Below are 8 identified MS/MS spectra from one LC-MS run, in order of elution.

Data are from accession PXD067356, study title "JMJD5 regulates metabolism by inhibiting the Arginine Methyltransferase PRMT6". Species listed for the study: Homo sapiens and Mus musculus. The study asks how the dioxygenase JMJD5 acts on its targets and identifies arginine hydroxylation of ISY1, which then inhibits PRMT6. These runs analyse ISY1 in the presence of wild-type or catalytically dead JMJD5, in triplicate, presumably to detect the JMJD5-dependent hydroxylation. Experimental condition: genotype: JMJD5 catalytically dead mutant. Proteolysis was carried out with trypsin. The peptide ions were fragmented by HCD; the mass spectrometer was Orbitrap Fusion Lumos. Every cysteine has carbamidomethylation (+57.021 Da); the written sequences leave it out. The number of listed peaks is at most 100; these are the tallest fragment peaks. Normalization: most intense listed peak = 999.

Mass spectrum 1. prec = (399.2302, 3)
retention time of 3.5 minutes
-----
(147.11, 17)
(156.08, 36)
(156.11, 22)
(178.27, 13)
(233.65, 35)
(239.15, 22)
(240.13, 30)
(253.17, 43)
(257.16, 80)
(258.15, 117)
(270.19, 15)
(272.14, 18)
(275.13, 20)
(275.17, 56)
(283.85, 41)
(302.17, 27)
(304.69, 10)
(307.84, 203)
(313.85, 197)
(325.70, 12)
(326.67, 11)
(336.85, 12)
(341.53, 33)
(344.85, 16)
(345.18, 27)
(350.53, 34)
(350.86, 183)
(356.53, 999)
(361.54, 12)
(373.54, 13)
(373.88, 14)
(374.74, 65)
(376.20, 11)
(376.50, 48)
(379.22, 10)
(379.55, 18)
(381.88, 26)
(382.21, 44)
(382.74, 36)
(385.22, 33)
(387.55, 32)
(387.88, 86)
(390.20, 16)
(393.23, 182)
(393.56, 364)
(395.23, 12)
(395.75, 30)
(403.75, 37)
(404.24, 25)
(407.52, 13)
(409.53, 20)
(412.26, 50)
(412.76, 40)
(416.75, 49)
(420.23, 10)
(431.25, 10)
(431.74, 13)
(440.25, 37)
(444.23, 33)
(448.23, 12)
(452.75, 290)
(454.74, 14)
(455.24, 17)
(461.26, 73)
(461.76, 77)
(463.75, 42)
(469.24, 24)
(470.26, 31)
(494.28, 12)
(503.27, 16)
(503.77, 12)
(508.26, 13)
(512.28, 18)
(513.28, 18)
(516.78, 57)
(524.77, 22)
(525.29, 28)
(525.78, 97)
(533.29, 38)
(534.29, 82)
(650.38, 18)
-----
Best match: LRSHRRDQK [0.99]
Identified fragments: 147.11 y1 | 275.17 y2 | 390.20 y3 | 420.23 y6^2+ | 463.75 y7^2+ | 361.54 y8^3+ | 270.19 b2 | 494.28 b4 | 650.38 b5 | 325.70 b5^2+ | 403.75 b6^2+ | 461.26 b7^2+ | 525.29 b8^2+ | 257.16 y2-H2O | 258.15 y2-NH3 | 454.74 y7-H2O^2+ | 455.24 y7-NH3^2+ | 533.29 y8-NH3^2+ | 253.17 b2-NH3 | 395.23 b6-NH3^2+ | 452.75 b7-NH3^2+ | 516.78 b8-NH3^2+ | 393.23 precursor-H2O^3+ | 393.56 precursor-NH3^3+

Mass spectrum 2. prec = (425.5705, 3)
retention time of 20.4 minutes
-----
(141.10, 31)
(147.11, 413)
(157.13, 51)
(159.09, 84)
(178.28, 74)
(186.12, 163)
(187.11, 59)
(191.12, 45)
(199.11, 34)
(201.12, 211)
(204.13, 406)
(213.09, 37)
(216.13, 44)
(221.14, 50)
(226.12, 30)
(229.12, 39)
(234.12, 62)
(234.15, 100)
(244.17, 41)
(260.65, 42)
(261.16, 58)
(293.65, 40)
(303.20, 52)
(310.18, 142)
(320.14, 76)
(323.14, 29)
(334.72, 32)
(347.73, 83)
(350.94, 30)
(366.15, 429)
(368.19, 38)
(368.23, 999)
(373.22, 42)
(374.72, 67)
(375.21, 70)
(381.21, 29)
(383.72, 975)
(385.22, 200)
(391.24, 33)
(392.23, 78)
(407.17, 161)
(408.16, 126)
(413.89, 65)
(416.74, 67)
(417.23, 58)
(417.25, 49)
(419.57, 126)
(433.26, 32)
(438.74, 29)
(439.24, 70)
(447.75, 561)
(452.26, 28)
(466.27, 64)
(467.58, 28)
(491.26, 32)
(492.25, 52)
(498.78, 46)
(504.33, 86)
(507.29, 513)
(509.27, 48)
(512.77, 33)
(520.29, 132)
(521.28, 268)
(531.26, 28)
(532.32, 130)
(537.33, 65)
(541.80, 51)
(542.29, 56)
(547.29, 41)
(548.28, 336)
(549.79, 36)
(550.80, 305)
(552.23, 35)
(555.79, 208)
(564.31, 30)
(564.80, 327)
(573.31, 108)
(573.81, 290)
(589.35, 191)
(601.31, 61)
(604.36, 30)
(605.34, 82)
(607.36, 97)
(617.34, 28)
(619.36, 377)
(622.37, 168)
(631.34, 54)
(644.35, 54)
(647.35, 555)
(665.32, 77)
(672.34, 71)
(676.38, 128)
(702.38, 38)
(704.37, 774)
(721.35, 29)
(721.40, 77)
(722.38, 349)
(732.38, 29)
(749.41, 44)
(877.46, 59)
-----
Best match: QRRLPDQFSK [0.99]
Identified fragments: 147.11 y1 | 234.15 y2 | 381.21 y3 | 509.27 y4 | 721.35 y6 | 221.14 b3^2+ | 383.72 b6^2+ | 447.75 b7^2+ | 521.28 b8^2+ | 564.80 b9^2+ | 216.13 y2-H2O | 491.26 y4-H2O | 492.25 y4-NH3 | 537.33 b4-NH3 | 749.41 b6-NH3 | 374.72 b6-H2O^2+ | 375.21 b6-NH3^2+ | 877.46 b7-NH3 | 438.74 b7-H2O^2+ | 439.24 b7-NH3^2+ | 512.77 b8-NH3^2+ | 555.79 b9-H2O^2+ | 419.57 precursor-H2O^3+

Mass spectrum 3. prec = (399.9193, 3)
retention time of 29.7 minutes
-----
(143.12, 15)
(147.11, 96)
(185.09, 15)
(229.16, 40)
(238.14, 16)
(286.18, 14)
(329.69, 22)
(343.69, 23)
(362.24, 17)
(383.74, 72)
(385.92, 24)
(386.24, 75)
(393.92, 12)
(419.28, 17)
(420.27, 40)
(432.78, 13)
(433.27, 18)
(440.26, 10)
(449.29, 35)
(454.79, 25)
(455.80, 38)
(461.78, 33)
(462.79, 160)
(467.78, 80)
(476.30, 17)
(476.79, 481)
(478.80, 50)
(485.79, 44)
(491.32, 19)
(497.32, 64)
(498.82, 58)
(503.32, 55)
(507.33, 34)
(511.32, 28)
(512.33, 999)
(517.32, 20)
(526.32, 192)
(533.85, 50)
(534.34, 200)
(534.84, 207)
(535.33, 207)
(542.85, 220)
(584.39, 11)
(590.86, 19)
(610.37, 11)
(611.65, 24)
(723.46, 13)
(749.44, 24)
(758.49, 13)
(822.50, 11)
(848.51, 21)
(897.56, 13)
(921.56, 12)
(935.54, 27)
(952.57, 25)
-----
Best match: [Acetyl]-AAVRGLRVSVK [0.99]
Identified fragments: 147.11 y1 | 758.49 y7 | 507.33 y9^2+ | 542.85 y10^2+ | 362.24 y10^3+ | 185.09 b2 | 440.26 b4 | 610.37 b6 | 383.74 b7^2+ | 433.27 b8^2+ | 952.57 b9 | 476.79 b9^2+ | 526.32 b10^2+ | 229.16 y2-NH3 | 897.56 y8-NH3 | 449.29 y8-NH3^2+ | 498.82 y9-NH3^2+ | 533.85 y10-H2O^2+ | 534.34 y10-NH3^2+ | 749.44 b7-NH3 | 848.51 b8-NH3 | 935.54 b9-NH3 | 467.78 b9-H2O^2+ | 517.32 b10-H2O^2+ | 393.92 precursor-H2O^3+ | 286.18 int(VSV) | 534.84 y10-NH3^2+ isotope

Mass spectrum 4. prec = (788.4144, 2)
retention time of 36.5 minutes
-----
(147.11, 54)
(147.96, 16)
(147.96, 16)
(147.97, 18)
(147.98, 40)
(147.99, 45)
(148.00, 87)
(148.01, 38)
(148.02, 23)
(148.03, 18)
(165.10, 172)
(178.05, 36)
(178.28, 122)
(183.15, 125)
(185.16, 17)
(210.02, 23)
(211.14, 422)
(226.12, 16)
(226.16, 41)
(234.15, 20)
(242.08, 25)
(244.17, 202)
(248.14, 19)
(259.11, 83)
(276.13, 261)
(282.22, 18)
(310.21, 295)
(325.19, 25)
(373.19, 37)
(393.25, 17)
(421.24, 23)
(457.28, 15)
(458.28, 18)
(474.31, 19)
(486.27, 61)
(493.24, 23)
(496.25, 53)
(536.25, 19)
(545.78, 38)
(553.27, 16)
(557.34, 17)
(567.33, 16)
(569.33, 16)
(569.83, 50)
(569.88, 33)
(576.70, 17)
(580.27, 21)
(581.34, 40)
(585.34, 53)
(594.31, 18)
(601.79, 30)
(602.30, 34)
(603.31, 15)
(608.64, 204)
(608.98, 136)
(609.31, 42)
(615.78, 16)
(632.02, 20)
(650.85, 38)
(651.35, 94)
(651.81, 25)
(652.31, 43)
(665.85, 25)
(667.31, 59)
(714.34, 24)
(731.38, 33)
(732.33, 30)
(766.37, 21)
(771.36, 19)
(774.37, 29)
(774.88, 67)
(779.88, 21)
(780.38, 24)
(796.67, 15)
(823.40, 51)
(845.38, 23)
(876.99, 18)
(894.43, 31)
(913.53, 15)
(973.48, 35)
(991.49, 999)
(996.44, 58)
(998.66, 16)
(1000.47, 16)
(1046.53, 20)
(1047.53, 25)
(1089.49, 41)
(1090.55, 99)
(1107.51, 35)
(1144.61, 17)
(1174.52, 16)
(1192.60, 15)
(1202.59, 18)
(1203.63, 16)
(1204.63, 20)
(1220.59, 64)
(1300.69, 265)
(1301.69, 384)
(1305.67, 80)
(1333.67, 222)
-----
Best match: FQPLVPAGVSSSQMK [0.99]
Identified fragments: 147.11 y1 | 493.24 y4 | 580.27 y5 | 667.31 y6 | 766.37 y7 | 823.40 y8 | 894.43 y9 | 991.49 y10 | 496.25 y10^2+ | 1090.55 y11 | 545.78 y11^2+ | 1203.63 y12 | 1300.69 y13 | 650.85 y13^2+ | 276.13 b2 | 373.19 b3 | 486.27 b4 | 585.34 b5 | 973.48 y10-H2O | 259.11 b2-NH3 | 567.33 b5-H2O | 248.14 a2 | 458.28 a4 | 557.34 a5 | 226.12 int(PAG) | 310.21 int(PLV) | 325.19 int(VPAG) | 1204.63 y12 isotope | 1301.69 y13 isotope

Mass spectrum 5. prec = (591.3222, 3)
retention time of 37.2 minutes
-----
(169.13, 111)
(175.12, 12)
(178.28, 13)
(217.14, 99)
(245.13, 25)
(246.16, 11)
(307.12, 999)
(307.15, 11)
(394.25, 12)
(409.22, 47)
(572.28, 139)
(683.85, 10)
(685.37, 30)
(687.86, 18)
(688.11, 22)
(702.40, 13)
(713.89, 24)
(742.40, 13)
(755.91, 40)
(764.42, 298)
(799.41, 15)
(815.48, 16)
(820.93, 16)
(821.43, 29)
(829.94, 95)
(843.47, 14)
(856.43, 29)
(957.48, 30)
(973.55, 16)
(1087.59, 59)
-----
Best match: LMTVRTITGNIYYAR [0.99]
Identified fragments: 175.12 y1 | 246.16 y2 | 409.22 y3 | 572.28 y4 | 685.37 y5 | 799.41 y6 | 856.43 y7 | 957.48 y8 | 713.89 y12^2+ | 764.42 y13^2+ | 829.94 y14^2+ | 245.13 b2 | 702.40 b6 | 815.48 b7 | 973.55 b9 | 1087.59 b10 | 755.91 y13-NH3^2+ | 820.93 y14-H2O^2+ | 821.43 y14-NH3^2+ | 217.14 a2

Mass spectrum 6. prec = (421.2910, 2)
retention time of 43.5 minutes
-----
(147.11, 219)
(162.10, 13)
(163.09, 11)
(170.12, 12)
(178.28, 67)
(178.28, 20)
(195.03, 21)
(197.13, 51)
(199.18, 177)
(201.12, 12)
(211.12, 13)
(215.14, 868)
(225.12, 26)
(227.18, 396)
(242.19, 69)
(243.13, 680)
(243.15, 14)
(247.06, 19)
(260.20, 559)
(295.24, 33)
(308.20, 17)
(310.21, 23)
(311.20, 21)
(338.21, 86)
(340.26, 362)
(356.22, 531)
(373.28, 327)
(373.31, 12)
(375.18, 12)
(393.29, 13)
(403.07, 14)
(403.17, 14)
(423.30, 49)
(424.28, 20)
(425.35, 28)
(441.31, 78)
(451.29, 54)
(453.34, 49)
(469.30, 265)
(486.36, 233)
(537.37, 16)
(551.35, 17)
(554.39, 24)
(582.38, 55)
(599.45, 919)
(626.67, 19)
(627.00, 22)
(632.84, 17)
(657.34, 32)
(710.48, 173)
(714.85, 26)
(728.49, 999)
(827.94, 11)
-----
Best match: IELLILK [0.99]
Identified fragments: 147.11 y1 | 260.20 y2 | 373.28 y3 | 486.36 y4 | 599.45 y5 | 728.49 y6 | 243.13 b2 | 356.22 b3 | 469.30 b4 | 582.38 b5 | 242.19 y2-H2O | 710.48 y6-H2O | 225.12 b2-H2O | 338.21 b3-H2O | 451.29 b4-H2O | 215.14 a2 | 441.31 a4 | 554.39 a5 | 199.18 int(LL-CO) | 227.18 int(LL) | 340.26 int(LLI) | 453.34 int(LLIL)

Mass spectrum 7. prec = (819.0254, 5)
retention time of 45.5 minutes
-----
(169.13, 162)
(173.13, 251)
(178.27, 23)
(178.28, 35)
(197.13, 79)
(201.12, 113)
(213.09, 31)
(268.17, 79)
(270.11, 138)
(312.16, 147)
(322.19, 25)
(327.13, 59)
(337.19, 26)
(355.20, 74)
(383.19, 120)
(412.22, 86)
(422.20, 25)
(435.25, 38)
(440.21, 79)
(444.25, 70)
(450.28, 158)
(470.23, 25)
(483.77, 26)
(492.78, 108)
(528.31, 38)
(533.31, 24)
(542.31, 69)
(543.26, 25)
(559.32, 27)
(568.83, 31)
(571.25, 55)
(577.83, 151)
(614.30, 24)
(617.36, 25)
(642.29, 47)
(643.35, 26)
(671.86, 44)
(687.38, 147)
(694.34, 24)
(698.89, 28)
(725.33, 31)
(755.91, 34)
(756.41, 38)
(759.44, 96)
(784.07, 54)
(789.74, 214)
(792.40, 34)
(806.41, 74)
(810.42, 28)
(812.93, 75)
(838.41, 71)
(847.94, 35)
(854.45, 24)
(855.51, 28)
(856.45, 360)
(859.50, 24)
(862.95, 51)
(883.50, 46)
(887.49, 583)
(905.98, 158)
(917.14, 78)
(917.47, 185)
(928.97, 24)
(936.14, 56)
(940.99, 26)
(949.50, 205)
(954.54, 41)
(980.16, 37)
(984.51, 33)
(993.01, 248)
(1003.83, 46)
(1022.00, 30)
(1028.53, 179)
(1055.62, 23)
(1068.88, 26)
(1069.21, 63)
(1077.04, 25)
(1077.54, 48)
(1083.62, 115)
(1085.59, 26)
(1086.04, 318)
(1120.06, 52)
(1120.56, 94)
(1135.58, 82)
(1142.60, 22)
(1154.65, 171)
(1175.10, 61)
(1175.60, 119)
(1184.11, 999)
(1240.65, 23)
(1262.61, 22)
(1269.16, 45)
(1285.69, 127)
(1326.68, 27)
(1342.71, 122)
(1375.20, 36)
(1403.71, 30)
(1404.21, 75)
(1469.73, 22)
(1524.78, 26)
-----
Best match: TVTTRTVQPVAMGPDGLPVDASSVSNNYIQTLGRDFRK [0.99]
Identified fragments: 450.28 y3 | 617.36 y10^2+ | 698.89 y11^2+ | 755.91 y12^2+ | 812.93 y13^2+ | 856.45 y14^2+ | 905.98 y15^2+ | 949.50 y16^2+ | 993.01 y17^2+ | 1028.53 y18^2+ | 1086.04 y19^2+ | 1135.58 y20^2+ | 1184.11 y21^2+ | 789.74 y21^3+ | 1240.65 y22^2+ | 1269.16 y23^2+ | 1326.68 y24^2+ | 1375.20 y25^2+ | 917.14 y25^3+ | 1403.71 y26^2+ | 936.14 y26^3+ | 1068.88 y30^3+ | 201.12 b2 | 559.32 b5 | 759.44 b7 | 887.49 b8 | 444.25 b8^2+ | 492.78 b9^2+ | 1083.62 b10 | 542.31 b10^2+ | 1154.65 b11 | 577.83 b11^2+ | 1285.69 b12 | 643.35 b12^2+ | 1342.71 b13 | 671.86 b13^2+ | 806.41 b16^2+ | 862.95 b17^2+ | 847.94 y14-NH3^2+ | 940.99 y16-NH3^2+ | 984.51 y17-NH3^2+ | 1077.04 y19-H2O^2+ | 1077.54 y19-NH3^2+ | 1175.10 y21-H2O^2+ | 1175.60 y21-NH3^2+ | 435.25 b8-H2O^2+ | 483.77 b9-H2O^2+ | 533.31 b10-H2O^2+ | 568.83 b11-H2O^2+ | 854.45 b17-NH3^2+ | 173.13 a2 | 859.50 a8 | 1055.62 a10 | 169.13 int(PV-CO) | 197.13 int(PV) | 213.09 int(PD) | 268.17 int(PVA) | 270.11 int(GPD) | 312.16 int(PVD) | 327.13 int(GPDG) | 383.19 int(PDGL) | 470.23 int(PVDAS) | 756.41 y12^2+ isotope | 917.47 y25^3+ isotope | 1069.21 y30^3+ isotope | 1404.21 y26^2+ isotope

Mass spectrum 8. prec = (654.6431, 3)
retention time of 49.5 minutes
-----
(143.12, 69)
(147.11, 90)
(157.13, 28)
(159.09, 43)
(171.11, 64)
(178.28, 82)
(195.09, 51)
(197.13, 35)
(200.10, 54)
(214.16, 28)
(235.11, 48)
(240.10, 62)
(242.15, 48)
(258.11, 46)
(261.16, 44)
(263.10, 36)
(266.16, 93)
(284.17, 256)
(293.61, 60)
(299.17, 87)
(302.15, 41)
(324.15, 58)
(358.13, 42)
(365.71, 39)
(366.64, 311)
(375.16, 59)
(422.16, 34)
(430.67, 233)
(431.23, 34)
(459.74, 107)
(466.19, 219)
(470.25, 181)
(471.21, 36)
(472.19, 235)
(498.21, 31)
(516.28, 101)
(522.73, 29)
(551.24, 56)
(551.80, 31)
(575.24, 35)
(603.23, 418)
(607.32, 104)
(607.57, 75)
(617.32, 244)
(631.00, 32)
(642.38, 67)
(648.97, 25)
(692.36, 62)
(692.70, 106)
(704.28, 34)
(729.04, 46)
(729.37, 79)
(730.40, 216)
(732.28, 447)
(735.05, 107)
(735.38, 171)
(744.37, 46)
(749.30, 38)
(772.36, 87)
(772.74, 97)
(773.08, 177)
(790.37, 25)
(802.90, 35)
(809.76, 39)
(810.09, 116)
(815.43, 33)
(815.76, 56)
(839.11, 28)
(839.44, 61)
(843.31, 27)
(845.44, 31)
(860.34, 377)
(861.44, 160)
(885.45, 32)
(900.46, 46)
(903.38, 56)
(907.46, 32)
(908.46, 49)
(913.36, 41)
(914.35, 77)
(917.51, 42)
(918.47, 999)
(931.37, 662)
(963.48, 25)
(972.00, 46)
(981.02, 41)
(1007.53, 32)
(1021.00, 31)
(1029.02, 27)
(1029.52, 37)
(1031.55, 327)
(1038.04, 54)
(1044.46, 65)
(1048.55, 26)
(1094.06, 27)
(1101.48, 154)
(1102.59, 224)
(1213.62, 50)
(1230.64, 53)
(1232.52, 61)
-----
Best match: HGYNMEQALGMLFWHK [0.99]
Identified fragments: 147.11 y1 | 284.17 y2 | 470.25 y3 | 617.32 y4 | 730.40 y5 | 365.71 y5^2+ | 861.44 y6 | 431.23 y6^2+ | 918.47 y7 | 459.74 y7^2+ | 1031.55 y8 | 516.28 y8^2+ | 1102.59 y9 | 551.80 y9^2+ | 1230.64 y10 | 195.09 b2 | 472.19 b4 | 603.23 b5 | 732.28 b6 | 366.64 b6^2+ | 860.34 b7 | 430.67 b7^2+ | 931.37 b8 | 466.19 b8^2+ | 1044.46 b9 | 522.73 b9^2+ | 1101.48 b10 | 551.24 b10^2+ | 1232.52 b11 | 266.16 y2-H2O | 1213.62 y10-NH3 | 607.32 y10-NH3^2+ | 293.61 b5-NH3^2+ | 358.13 b6-NH3^2+ | 843.31 b7-NH3 | 422.16 b7-NH3^2+ | 913.36 b8-H2O | 914.35 b8-NH3 | 575.24 a5 | 704.28 a6 | 903.38 a8 | 648.97 precursor-NH3^3+ | 143.12 int(LG-CO) | 171.11 int(LG) | 200.10 int(QA) | 240.10 int(EQ-H2O) | 242.15 int(ALG) | 258.11 int(EQ) | 302.15 int(LGM) | 324.15 int(WH) | 471.21 int(FWH) | 159.09 W immonium